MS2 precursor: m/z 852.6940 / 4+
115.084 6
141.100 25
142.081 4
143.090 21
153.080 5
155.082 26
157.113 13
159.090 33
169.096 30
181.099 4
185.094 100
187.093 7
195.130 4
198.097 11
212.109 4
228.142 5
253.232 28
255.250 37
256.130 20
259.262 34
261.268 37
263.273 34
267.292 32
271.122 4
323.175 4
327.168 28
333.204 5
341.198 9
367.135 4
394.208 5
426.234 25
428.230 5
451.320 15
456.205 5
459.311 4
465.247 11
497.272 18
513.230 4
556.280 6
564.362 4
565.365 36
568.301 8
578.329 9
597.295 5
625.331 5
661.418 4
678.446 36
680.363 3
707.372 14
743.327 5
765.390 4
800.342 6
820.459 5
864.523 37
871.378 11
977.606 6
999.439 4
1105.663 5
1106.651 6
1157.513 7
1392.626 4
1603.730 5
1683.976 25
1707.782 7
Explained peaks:
| m/z | ion |
|---|---|
| 155.082 | internal PG |
| 159.090 | imm W |
| 169.096 | internal AP |
| 185.094 | b2 |
| 256.130 | b3 |
| 327.168 | b4 |
| 394.208 | internal PGPAA |
| 426.234 | b5 |
| 451.320 | y1 |
| 465.247 | internal PGPAAA |
| 497.272 | b6 |
| 565.365 | y2 |
| 568.301 | b7 |
| 625.331 | b8 |
| 661.418 | y3-17 |
| 678.446 | y3 |
| 765.390 | b10-18 |
| 864.523 | y4 |
| 977.606 | y5 |
| 1106.651 | y6 |
| 1683.976 | y13 |
Ranked matches:
1) [Acetyl]-AAAAVAAGTGAPAGTESAEGAPGPAAALELWLNK[TMTpro] (confidence 90%)
Mods: acetylation on the N-terminus and a TMTpro tag on K34 | Chemical formula: C144[13C]7H240N38[15N]2O49 | Cleavages seen: 14 of 33 | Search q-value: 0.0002 | Organism: Cricetulus griseus | Order not fixed by the main ion series: A1-A2, T9-A21, P22-L28

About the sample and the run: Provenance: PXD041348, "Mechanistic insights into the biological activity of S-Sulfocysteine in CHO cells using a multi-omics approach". Organism: Cricetulus griseus. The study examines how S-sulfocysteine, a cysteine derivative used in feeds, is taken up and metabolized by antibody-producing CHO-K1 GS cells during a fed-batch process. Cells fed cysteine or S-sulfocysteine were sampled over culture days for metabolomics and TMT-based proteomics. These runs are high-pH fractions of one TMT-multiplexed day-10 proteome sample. Conditions of this sample: run type: fraction series; strain: CHO-K1 GS; material: cells; extract: tryptic peptides, high pH reversed-phase fraction; fraction: fraction 3. Proteins were cut into peptides with trypsin. Spectra from timsTOF Pro.